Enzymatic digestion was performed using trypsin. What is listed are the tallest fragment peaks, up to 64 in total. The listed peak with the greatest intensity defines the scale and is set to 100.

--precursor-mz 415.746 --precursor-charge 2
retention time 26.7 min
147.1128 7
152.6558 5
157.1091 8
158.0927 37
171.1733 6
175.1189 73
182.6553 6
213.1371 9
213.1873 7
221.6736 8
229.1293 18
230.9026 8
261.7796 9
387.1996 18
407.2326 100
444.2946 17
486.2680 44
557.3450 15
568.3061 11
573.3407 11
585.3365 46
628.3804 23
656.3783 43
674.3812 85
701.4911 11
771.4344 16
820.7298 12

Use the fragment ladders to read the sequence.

A neutral mass of 829.477 Da follows from the precursor at m/z 415.746 with charge 2+.

Starting from water plus a proton (19.018), the y series reads from the C-terminus:
y1 175.1189: +156.1011 = R
y ion 444.2946: +269.1757 = a gap that could be L/I + R
y ion 573.3407: +129.0461 = E
y ion 674.3812: +101.0405 = T
From the end of the y ladder to the whole peptide (MH+): 156.10 = R

b-ion series, N-terminus onward, starting at 1.007 (a proton):
b ion 387.1996: +386.1923 = residues not identified by this step
b ion 486.2680: +99.0684 = V
b ion 585.3365: +99.0685 = V
b ion 656.3783: +71.0418 = A
Last b ion to whole peptide (MH+, less water): 156.10 = R

The peptide comes out as RTEVVAR, calculated mass 829.477 Da.

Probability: 99%
Interpreted peaks:
y1-H2O: 157.11
y1-NH3: 158.09
y1: 175.12
y2-NH3: 229.13
b3: 387.20
p-NH3^2: 407.23
y4: 444.29
b4: 486.27
a5: 557.35
b5-NH3: 568.31
y5: 573.34
b5: 585.34
a6: 628.38
b6: 656.38
y6: 674.38